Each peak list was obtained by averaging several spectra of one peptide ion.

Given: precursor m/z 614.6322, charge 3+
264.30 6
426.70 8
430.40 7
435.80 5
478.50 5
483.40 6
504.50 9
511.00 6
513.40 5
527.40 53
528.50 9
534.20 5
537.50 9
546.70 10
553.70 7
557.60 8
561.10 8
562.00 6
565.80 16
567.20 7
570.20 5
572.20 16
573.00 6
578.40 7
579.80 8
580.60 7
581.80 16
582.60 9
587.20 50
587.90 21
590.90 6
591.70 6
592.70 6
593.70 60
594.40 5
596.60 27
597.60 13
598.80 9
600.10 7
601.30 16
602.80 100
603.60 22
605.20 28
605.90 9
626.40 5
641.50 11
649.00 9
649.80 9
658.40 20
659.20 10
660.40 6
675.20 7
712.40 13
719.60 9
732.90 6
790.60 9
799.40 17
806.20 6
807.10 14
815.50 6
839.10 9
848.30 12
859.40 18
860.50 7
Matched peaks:
527.40 → y5
641.50 → y6 +N
712.40 → y7 +A
859.40 → y8 +M(+15.99)
537.50 → y10++ +TI
605.90 → y11++ +H
719.60 → y13++ +NL
799.40 → y14++ +C(+57.02)
848.30 → y15++ +P
601.30 → b10++
658.40 → b11++ +N
565.80 → b9++ or y15+++
528.50 → y5 13C
860.50 → y8 13C
Candidates, best first: {"M(+15.99)PC(+57.02)NLHTIM(+15.99)ANPGVVR": "99%"}
Modifications: oxidation on M1, carbamidomethylation on C3 and oxidation on M9
Matched intensity: 26%
Protein's organism: Schizosaccharomyces pombe
Order taken from the database: N4-L5, T7-I8, P12-R16

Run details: Organism of origin: Schizosaccharomyces pombe. The experiment used CID for fragmentation. The fragment scans are low resolution (about ±0.5 m/z).